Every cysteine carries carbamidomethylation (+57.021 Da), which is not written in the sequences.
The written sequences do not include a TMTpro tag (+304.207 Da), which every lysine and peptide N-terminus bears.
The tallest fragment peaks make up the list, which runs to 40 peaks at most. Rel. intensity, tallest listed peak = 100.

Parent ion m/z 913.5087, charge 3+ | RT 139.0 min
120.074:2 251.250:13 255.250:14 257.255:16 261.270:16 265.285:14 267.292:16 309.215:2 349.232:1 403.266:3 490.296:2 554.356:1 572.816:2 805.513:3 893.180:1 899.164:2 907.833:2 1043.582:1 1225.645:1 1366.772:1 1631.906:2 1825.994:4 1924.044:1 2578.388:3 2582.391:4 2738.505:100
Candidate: ANPTQLNTVEFLWDPTKR
Match confidence: 60%
Assignments:
- 403.266: y_4^2
- 490.296: b_2
- 805.513: y_4
- 907.833: p-17^3
- 1043.582: b_7
- 1366.772: y_8
- 2738.505: p

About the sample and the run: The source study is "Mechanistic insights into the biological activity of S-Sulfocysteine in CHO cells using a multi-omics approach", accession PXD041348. Sampled organism(s): Cricetulus griseus. Protease: trypsin. The experiment used timsTOF Pro as its mass spectrometer.